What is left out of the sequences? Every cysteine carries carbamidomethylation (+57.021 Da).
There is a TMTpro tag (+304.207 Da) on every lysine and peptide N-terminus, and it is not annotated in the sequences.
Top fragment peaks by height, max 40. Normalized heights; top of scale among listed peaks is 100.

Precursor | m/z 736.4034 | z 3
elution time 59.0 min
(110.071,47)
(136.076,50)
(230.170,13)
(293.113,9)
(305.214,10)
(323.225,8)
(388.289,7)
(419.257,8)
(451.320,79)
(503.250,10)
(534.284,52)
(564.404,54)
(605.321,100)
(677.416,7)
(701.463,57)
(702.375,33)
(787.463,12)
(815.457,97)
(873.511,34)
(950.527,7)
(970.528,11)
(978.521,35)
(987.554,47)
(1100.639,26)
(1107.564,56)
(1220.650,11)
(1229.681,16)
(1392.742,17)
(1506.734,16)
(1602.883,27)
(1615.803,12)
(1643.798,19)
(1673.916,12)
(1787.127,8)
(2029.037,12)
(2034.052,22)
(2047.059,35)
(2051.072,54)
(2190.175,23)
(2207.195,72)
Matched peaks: y(1) (451.320) | y(2) (564.404) | y(3) (701.463) | y(5) (873.511) | y(6) (987.554) | y(7) (1100.639) | y(8) (1229.681) | y(9) (1392.742) | y(11) (1602.883) | y(12) (1673.916) | b(1) (419.257) | b(2) (534.284) | b(3) (605.321) | b(4) (702.375) | b(5) (815.457) | b(6) (978.521) | b(7) (1107.564) | b(8) (1220.650) | b(11) (1506.734) | b(12) (1643.798) | y(6)-NH3 (970.528) | a(5) (787.463) | a(6) (950.527) | a(12) (1615.803) | parent (2207.195) | internal YE (293.113) | internal PLYE (503.250) | imm. H (110.071) | imm. Y (136.076) | whole tag (305.214)
Best candidate: NDAPLYEINGDHLK [0.99]
Chemical formula: C86[13C]14H157N21[15N]4O30 | Calculated mass: 2206.1879 Da | Error: +0.2 ppm | Matched intensity: 85% | Bonds covered: 12 of 13 | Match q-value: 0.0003 | From protein: Glypican 4 (Gpc4, Q642B0) | Residues: 45-58 | Stretches of unproven order: G10-D11

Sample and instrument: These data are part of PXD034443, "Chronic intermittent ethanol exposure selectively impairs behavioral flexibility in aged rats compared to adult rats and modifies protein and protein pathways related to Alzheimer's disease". Sampled organism(s): Rattus norvegicus. Experimental condition: material: hippocampus; time: young adult (8 weeks old at start); tmt mix: ethanol gavage and water gavage rats; fraction: 19. Proteins were cut into peptides with trypsin. Instrument for these spectra: Q Exactive HF.